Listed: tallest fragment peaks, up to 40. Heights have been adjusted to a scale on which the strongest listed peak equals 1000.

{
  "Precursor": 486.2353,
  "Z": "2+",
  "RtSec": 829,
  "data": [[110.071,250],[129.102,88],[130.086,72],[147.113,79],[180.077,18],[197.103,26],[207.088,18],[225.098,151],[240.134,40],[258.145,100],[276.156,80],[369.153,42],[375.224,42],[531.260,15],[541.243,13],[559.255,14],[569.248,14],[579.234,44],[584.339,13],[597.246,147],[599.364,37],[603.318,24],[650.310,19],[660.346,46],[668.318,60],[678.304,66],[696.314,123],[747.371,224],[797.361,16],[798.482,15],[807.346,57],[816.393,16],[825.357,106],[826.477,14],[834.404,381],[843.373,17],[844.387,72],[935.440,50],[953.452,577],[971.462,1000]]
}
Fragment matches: 147.113: y1 +K, 276.156: y2 +E, 375.224: y3 +V, 603.318: y5 +PM, 660.346: y6 +G, 747.371: y7 +S, 834.404: y8 +S, 225.098: b2 +HS, 369.153: b4 +SG, 597.246: b6 +PM, 696.314: b7 +V, 825.357: b8 +E, 129.102: y1-H2O, 130.086: y1-NH3, 258.145: y2-H2O, 816.393: y8-H2O, 207.088: b2-H2O, 579.234: b6-H2O, 678.304: b7-H2O, 807.346: b8-H2O, 197.103: a2, 569.248: a6, 668.318: a7, 797.361: a8, 971.462: p, 110.071: imm H
Sequence: HSSGPMVEK (confidence 99%)
Modifications: none
Calculated mass: 970.4542 Da
Share of listed intensity explained: 78%
Bonds covered: 7 of 8
Source protein: FUN14 domain-containing protein 1 (FUNDC1, Q8IVP5)
Protein positions: 39-47
Order taken from the database: P5-M6

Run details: Sample species: Homo sapiens. Peptides analyzed as is, no protease digest. Tandem mass spectra were obtained on Orbitrap Ascend.